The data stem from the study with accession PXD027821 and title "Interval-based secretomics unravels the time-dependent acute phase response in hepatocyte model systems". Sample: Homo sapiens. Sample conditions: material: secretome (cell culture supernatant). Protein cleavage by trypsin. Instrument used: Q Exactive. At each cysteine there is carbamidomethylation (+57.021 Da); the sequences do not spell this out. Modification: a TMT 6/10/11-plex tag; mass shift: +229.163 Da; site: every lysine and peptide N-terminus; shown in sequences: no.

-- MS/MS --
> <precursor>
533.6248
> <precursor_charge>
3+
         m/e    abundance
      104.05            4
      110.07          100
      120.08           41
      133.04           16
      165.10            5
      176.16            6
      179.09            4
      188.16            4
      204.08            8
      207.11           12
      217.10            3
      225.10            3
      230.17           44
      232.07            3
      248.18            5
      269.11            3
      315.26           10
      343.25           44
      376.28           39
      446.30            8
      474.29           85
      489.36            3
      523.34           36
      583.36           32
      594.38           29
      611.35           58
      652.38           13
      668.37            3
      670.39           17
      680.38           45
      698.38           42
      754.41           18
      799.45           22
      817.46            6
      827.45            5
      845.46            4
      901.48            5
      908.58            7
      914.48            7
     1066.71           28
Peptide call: LMHSFCAFK
Confidence: 99%
Elemental formula: C68[13C]8H117N15[15N]2O16S2
Precursor error: +0.7 ppm
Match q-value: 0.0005
From protein: Tissue factor pathway inhibitor (TFPI, P10646)
Residues: 49-57
Protein's organism: Homo sapiens
Precursor neutral mass: 1597.853 Da
Residues the ladder does not order: none
Peak annotations:
| m/z | ion |
|---|---|
| 110.07 | imm(H) |
| 474.29 | b2 |
| 611.35 | b3 |
| 680.38 | b4-H2O |
| 230.17 | tag ion |
| 343.25 | b1 |
| 698.38 | b4 |
| 120.08 | imm(F) |
| 376.28 | y1 |
| 523.34 | y2 |
| 583.36 | a3 |
| 594.38 | y3 |
| 754.41 | y4 |
| 670.39 | a4 |
| 133.04 | imm(C(cam)) |
| 315.26 | a1 |
| 446.30 | a2 |
| 204.08 | int(CA-CO) |
| 817.46 | a5 |
| 827.45 | b5-H2O |
| 901.48 | y5 |
| 845.46 | b5 |
| 104.05 | imm(M) |
| 232.07 | int(CA) |
| 225.10 | int(HS) |
| 269.11 | int(MH) |